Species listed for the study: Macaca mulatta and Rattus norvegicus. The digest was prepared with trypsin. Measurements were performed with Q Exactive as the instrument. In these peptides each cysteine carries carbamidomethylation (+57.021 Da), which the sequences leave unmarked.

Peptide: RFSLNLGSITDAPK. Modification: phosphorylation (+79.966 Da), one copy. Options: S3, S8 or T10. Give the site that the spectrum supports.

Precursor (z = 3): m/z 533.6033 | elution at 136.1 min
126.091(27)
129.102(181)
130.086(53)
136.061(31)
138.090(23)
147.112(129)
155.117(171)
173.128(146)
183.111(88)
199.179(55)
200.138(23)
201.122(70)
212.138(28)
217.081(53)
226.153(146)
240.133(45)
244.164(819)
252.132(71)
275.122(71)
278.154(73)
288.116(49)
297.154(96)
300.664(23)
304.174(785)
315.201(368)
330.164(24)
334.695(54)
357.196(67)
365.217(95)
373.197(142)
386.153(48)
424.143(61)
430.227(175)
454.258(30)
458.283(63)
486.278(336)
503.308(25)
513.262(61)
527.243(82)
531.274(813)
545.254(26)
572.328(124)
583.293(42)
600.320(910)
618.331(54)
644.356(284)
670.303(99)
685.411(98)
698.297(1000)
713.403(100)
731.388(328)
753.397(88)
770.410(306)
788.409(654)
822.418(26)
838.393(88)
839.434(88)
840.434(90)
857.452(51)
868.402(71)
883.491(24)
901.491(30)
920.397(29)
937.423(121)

Ion evidence (b5 at 698.297, y7 at 731.388 and y8 at 788.409) fits S3, not S8. Placement on S3 fits y5 at 531.274, b5 at 698.297 and y8 at 788.409; placement on T10 does not. The modified site is S3, giving RFS[Phospho]LNLGSITDAPK.

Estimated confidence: 0.99
Identified fragments: y1 147.112, y2 244.164, y3 315.201, y4 430.227, y5 531.274, y6 644.356, y7 731.388, y8 788.409, y9 901.491, b2 304.174, b5 698.297, b7 868.402, y1-H2O 129.102, y1-NH3 130.086, y2-H2O 226.153, y5-H2O 513.262, y7-H2O(2+) 357.196, b3-H3PO4 373.197, b4-H3PO4 486.278, b5-H3PO4 600.320, b5-H3PO4(2+) 300.664, b6-H3PO4 713.403, b8-H3PO4 857.452, b8-H2O 937.423, a5 670.303, int SI-CO 173.128, int SI-H2O 183.111, int SI 201.122, int TD 217.081, int TDA 288.116, int ITD 330.164